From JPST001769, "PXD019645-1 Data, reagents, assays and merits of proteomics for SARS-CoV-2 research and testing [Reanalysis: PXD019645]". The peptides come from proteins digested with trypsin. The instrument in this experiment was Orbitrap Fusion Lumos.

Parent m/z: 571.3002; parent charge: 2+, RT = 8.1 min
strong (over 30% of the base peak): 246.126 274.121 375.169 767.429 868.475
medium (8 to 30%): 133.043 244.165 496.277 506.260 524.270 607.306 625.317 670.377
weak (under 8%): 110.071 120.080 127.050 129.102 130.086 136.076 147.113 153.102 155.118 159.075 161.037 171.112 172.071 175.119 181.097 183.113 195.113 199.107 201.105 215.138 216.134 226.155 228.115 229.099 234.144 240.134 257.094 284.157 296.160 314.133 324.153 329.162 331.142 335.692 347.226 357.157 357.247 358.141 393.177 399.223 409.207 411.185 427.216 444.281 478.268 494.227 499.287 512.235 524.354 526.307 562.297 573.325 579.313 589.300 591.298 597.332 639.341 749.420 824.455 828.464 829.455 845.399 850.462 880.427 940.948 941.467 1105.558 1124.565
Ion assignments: 147.113 -> y1; 244.165 -> y2; 357.247 -> y3; 444.281 -> y4; 573.325 -> y5; 670.377 -> y6; 335.692 -> y6++; 767.429 -> y7; 868.475 -> y8; 274.121 -> b2; 375.169 -> b3; 129.102 -> y1-H2O; 130.086 -> y1-NH3; 226.155 -> y2-H2O; 749.420 -> y7-H2O; 850.462 -> y8-H2O; 357.157 -> b3-H2O; 880.427 -> b8-H2O; 133.043 -> a1; 246.126 -> a2; 562.297 -> prec-H2O++; 171.112 -> internal TP-CO; 181.097 -> internal TP-H2O; 195.113 -> internal PP; 199.107 -> internal TP; 215.138 -> internal LT; 296.160 -> internal TPP; 314.133 -> internal PES; 324.153 -> internal PPE; 411.185 -> internal PPES; 427.216 -> internal PESI; 524.270 -> internal PPESI
Candidate: C(cam)LTPPESIPK
Match confidence: secure, 99%
Next best: nothing close
Elemental formula: C50H84N12O16S
Calculated mass: 1140.5849 Da
Error: +0.8 ppm
Share of listed intensity explained: 74%
Cleavages seen: 8 of 9
Precursor neutral mass: 1140.586 Da
Stretches of unproven order: C1-L2